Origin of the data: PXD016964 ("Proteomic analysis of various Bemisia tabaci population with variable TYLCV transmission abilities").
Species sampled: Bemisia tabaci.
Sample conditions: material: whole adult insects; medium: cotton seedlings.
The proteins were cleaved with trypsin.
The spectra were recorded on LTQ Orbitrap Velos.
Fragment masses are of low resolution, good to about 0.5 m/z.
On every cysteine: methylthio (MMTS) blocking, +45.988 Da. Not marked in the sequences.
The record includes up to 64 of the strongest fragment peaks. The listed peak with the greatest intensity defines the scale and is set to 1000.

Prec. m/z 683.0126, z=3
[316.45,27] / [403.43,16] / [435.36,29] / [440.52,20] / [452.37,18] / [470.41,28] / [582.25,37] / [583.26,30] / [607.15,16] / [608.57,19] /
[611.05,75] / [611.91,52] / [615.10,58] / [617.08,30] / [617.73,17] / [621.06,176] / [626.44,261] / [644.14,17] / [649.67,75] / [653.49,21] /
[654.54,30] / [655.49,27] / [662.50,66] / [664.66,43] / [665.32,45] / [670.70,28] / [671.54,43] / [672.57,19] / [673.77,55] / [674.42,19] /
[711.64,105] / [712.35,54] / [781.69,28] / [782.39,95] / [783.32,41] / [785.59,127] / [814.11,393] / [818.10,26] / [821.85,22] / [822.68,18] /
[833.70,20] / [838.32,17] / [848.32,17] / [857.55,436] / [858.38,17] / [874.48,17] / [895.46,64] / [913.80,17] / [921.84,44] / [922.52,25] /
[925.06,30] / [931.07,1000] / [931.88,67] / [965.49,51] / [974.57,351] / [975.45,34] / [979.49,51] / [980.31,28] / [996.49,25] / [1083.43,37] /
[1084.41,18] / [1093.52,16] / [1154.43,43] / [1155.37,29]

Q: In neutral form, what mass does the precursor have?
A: First m/z − 1.00728, then × 3: 2046.016 Da.

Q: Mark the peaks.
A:
- y12^2+, 662.50
- y13^2+, 711.64
- y14^2+, 785.59
- y15^2+, 814.11
- y16^2+, 857.55
- y17^2+, 931.07
- y17^3+, 621.06
- y18^2+, 974.57

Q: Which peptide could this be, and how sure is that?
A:
* VSFSGFVTDTEKETSLTAK	99%